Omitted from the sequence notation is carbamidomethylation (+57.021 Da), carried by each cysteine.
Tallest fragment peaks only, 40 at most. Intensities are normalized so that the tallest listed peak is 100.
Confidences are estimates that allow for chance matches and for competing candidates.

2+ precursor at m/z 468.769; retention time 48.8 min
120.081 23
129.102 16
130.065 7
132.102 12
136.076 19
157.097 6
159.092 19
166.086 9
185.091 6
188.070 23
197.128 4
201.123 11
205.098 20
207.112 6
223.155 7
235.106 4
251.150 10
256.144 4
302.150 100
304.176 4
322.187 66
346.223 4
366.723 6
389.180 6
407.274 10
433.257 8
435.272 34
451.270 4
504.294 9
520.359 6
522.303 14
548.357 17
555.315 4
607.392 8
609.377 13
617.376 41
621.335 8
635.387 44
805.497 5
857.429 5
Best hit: LAHILSPW
Est. probability: 99%
Also possible: nothing close
PTMs: none; Molecular formula: C46H69N11O10; Matched intensity: 67%; Bonds covered: 5 of 7; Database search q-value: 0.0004; Protein: Poly [ADP-ribose] polymerase 1 (PARP1, P09874); Precursor neutral mass: 935.523 Da
Assignments:
m/z 302.150: y2
m/z 322.187: b3
m/z 635.387: b6
m/z 617.376: b6-H2O
m/z 435.272: b4
m/z 205.098: y1
m/z 159.092: immonium W
m/z 548.357: b5
m/z 201.123: internal-LS
m/z 407.274: a4
m/z 251.150: internal-HI
m/z 607.392: a6
m/z 223.155: internal-HI-CO
m/z 157.097: internal-SP-CO
m/z 185.091: internal-SP
m/z 366.723: b7 2+
m/z 389.180: y3
m/z 520.359: a5
m/z 304.176: b3-H2O

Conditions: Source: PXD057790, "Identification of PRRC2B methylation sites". Biological source: Homo sapiens. Conditions of this sample: strain: HEK 293T; extract: chymotrypsin digest. Enzymatic digestion was performed using chymotrypsin. Instrument used: Q Exactive. Fragmentation used: HCD.